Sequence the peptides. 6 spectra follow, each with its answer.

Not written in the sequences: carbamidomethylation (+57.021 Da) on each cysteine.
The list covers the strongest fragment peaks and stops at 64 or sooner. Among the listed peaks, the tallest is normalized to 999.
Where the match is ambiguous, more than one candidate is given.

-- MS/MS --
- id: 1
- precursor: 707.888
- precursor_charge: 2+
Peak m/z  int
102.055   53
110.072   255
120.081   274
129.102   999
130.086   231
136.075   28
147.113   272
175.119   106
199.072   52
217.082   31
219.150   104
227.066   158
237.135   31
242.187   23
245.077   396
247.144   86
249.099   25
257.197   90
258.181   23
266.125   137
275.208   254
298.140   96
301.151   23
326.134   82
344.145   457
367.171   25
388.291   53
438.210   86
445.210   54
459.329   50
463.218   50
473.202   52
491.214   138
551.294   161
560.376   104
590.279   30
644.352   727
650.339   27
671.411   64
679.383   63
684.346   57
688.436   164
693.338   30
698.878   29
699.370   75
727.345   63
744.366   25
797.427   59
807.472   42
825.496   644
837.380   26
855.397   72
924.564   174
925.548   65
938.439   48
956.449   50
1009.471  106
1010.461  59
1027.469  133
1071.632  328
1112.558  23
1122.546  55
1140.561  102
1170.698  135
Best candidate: EDVFVHQTAIKK 0.99
Observed mass: 1413.761 Da
Marked peaks:
| m/z | ion |
|---|---|
| 102.055 | a1 |
| 110.072 | imm H |
| 120.081 | imm F |
| 129.102 | y1-H2O |
| 130.086 | y1-NH3 |
| 147.113 | y1 |
| 217.082 | a2 |
| 219.150 | internal VF-CO |
| 227.066 | b2-H2O |
| 237.135 | internal VH |
| 242.187 | internal IK |
| 245.077 | b2 |
| 247.144 | internal VF |
| 257.197 | y2-H2O |
| 258.181 | y2-NH3 |
| 266.125 | internal HQ |
| 275.208 | y2 |
| 301.151 | internal QTA |
| 326.134 | b3-H2O |
| 344.145 | b3 |
| 367.171 | internal HQT |
| 388.291 | y3 |
| 438.210 | internal HQTA |
| 459.329 | y4 |
| 463.218 | a4 |
| 473.202 | b4-H2O |
| 491.214 | b4 |
| 560.376 | y5 |
| 590.279 | b5 |
| 671.411 | y6-NH3 |
| 688.436 | y6 |
| 698.878 | prec-H2O++ |
| 699.370 | prec-NH3++ |
| 727.345 | b6 |
| 807.472 | y7-H2O |
| 825.496 | y7 |
| 837.380 | b7-H2O |
| 855.397 | b7 |
| 924.564 | y8 |
| 938.439 | b8-H2O |
| 956.449 | b8 |
| 1009.471 | b9-H2O |
| 1010.461 | b9-NH3 |
| 1027.469 | b9 |
| 1071.632 | y9 |
| 1122.546 | b10-H2O |
| 1140.561 | b10 |
| 1170.698 | y10 |

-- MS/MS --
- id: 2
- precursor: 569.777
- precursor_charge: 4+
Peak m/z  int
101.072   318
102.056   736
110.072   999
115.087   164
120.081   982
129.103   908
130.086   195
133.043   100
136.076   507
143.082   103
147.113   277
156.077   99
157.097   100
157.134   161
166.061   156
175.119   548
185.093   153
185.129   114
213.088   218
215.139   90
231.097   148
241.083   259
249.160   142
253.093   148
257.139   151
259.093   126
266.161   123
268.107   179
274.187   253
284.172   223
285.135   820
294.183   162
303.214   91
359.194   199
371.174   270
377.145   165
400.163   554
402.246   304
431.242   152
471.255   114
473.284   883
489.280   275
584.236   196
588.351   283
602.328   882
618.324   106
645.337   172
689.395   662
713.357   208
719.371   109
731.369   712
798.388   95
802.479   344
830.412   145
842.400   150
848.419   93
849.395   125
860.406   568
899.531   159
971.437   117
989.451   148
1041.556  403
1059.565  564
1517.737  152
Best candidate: FHDPSPAQSHTLQANDVFHK 0.99
From protein: Neuroepithelial cell-transforming gene 1 protein (NET1, Q7Z628)
Observed mass: 2275.079 Da
Marked peaks:
| m/z | ion |
|---|---|
| 101.072 | imm Q |
| 110.072 | imm H |
| 120.081 | imm F |
| 129.103 | y1-H2O |
| 130.086 | y1-NH3 |
| 147.113 | y1 |
| 257.139 | a2 |
| 266.161 | y2-H2O |
| 284.172 | y2 |
| 285.135 | b2 |
| 400.163 | b3 |
| 431.242 | y3 |
| 645.337 | y5 |
| 798.388 | y14++ |
| 830.412 | y7 |
| 1517.737 | b14 |

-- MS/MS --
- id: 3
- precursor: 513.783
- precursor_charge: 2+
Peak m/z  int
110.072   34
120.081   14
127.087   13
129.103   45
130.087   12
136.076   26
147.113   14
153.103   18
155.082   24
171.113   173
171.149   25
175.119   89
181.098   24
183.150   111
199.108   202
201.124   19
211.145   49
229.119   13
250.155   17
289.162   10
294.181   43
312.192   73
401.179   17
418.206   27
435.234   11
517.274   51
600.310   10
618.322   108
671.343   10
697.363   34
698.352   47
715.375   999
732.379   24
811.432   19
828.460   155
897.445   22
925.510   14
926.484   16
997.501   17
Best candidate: TPLPTVNER 0.99
Observed mass: 1025.551 Da
Marked peaks:
| m/z | ion |
|---|---|
| 171.113 | a2 |
| 175.119 | y1 |
| 181.098 | b2-H2O |
| 183.150 | internal PL-CO |
| 199.108 | b2 |
| 201.124 | internal TV |
| 211.145 | internal PL |
| 294.181 | b3-H2O |
| 312.192 | b3 |
| 401.179 | y3-NH3 |
| 418.206 | y3 |
| 517.274 | y4 |
| 600.310 | y5-H2O |
| 618.322 | y5 |
| 697.363 | y6-H2O |
| 698.352 | y6-NH3 |
| 715.375 | y6 |
| 811.432 | y7-NH3 |
| 828.460 | y7 |
| 925.510 | y8 |

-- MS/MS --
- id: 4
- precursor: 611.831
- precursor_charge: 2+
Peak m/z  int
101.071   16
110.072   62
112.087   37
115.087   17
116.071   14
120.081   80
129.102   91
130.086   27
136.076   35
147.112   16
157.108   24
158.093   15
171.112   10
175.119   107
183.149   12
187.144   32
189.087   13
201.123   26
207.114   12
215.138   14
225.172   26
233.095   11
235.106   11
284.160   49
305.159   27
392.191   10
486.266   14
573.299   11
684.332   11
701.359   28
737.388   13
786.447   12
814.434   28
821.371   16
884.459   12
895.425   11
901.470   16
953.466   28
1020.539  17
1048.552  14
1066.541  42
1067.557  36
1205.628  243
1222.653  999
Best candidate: RLSESQLSFR 0.99
From protein: RNA-binding protein 14 (RBM14, Q96PK6)
Observed mass: 1221.647 Da
Marked peaks:
| m/z | ion |
|---|---|
| 101.071 | imm Q |
| 112.087 | imm R-NH3 |
| 120.081 | imm F |
| 157.108 | y1-H2O |
| 158.093 | y1-NH3 |
| 175.119 | y1 |
| 305.159 | y2-NH3 |
| 392.191 | y3-NH3 |
| 486.266 | b4 |
| 573.299 | b5 |
| 684.332 | b6-NH3 |
| 701.359 | b6 |
| 737.388 | y6 |
| 786.447 | a7 |
| 814.434 | b7 |
| 884.459 | b8-NH3 |
| 901.470 | b8 |
| 953.466 | y8 |
| 1020.539 | a9 |
| 1048.552 | b9 |
| 1066.541 | y9 |
| 1222.653 | prec |

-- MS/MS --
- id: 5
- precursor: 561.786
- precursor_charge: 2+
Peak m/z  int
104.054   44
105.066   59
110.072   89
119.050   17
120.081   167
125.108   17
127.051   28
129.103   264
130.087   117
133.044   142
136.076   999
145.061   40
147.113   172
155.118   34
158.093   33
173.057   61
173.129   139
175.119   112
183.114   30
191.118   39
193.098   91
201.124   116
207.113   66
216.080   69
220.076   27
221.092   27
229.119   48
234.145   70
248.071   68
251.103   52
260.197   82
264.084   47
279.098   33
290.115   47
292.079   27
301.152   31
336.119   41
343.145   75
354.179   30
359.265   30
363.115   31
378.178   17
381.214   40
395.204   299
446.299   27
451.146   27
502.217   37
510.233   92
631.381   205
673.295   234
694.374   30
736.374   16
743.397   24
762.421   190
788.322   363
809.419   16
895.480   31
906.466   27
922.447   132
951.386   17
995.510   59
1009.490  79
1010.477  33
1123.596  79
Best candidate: LSCMANSVIK 0.99
From protein: Telomere-associated protein RIF1 (RIF1, Q5UIP0)
Observed mass: 1121.557 Da
Marked peaks:
| m/z | ion |
|---|---|
| 104.054 | imm M |
| 129.103 | y1-H2O |
| 130.087 | y1-NH3 |
| 133.044 | imm C(cam) |
| 147.113 | y1 |
| 173.129 | a2 |
| 183.114 | b2-H2O |
| 201.124 | b2 |
| 260.197 | y2 |
| 301.152 | internal NSV |
| 343.145 | b3-H2O |
| 359.265 | y3 |
| 363.115 | internal CMA |
| 446.299 | y4 |
| 631.381 | y6 |
| 762.421 | y7 |
| 922.447 | y8 |
| 1009.490 | y9 |

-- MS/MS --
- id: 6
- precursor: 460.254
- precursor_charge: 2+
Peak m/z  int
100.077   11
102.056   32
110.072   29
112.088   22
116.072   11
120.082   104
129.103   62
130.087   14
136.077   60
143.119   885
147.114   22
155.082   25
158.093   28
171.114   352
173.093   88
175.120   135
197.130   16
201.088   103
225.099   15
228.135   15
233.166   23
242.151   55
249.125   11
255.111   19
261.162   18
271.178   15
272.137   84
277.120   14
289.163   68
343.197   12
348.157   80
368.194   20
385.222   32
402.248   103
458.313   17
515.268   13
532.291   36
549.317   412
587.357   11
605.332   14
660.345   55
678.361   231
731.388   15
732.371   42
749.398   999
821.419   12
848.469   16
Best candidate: AVAEFLNR 0.99
From protein: Transcription factor AP-2-alpha (TFAP2A, P05549)
Observed mass: 918.493 Da
Marked peaks:
| m/z | ion |
|---|---|
| 102.056 | imm E |
| 112.088 | imm R-NH3 |
| 120.082 | imm F |
| 143.119 | a2 |
| 158.093 | y1-NH3 |
| 171.114 | b2 |
| 173.093 | internal AE-CO |
| 175.120 | y1 |
| 201.088 | internal AE |
| 228.135 | internal LN |
| 233.166 | internal FL-CO |
| 242.151 | b3 |
| 249.125 | internal EF-CO |
| 261.162 | internal FL |
| 272.137 | y2-NH3 |
| 277.120 | internal EF |
| 289.163 | y2 |
| 348.157 | internal AEF |
| 385.222 | y3-NH3 |
| 402.248 | y3 |
| 532.291 | y4-NH3 |
| 549.317 | y4 |
| 660.345 | y5-H2O |
| 678.361 | y5 |
| 731.388 | y6-H2O |
| 732.371 | y6-NH3 |
| 749.398 | y6 |
| 848.469 | y7 |

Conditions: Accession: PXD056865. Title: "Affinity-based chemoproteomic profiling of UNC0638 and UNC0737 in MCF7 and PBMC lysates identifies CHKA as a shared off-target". Derived from Homo sapiens. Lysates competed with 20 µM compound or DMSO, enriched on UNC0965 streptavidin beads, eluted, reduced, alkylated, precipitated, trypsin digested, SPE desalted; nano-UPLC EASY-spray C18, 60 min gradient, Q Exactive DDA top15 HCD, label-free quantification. Protease for the digest: trypsin. MS used: Q Exactive. Processing: isotope clusters collapsed and converted to charge 1; other peaks left as measured.